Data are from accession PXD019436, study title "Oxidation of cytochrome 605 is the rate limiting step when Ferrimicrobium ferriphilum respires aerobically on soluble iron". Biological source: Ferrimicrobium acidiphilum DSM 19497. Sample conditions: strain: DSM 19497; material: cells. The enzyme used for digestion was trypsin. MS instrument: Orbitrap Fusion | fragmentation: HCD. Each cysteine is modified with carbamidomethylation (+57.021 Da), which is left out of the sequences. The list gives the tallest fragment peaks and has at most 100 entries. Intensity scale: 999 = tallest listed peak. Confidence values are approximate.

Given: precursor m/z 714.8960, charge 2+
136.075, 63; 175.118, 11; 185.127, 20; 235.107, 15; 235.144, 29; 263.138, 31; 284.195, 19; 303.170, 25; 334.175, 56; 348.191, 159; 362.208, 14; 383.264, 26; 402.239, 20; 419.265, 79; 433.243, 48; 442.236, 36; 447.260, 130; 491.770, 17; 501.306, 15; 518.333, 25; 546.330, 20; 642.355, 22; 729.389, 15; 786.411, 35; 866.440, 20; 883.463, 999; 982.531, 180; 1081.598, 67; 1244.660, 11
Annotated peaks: 175.118 y1 | 642.355 y6 | 729.389 y7 | 786.411 y8 | 883.463 y9 | 442.236 y9^2+ | 982.531 y10 | 491.770 y10^2+ | 1081.598 y11 | 1244.660 y12 | 185.127 b2 | 348.191 b3 | 447.260 b4 | 546.330 b5 | 866.440 y9-17 | 419.265 a4 | 518.333 a5 | 235.107 internal AY | 235.144 internal YV-28 | 263.138 internal YV | 334.175 internal AYV | 362.208 internal YVV | 433.243 internal AYVV | 136.075 Imm-Y
Suggested sequence: LAYVVPGSPAIGER (0.99)
Mods: none; Chemical formula: C65H105N17O19; Monoisotopic mass: 1427.7773 Da; Precursor error: +0.1 ppm; Cleavages seen: 8 of 13; Organism: Ferrimicrobium acidiphilum; Neutral mass: 1427.777 Da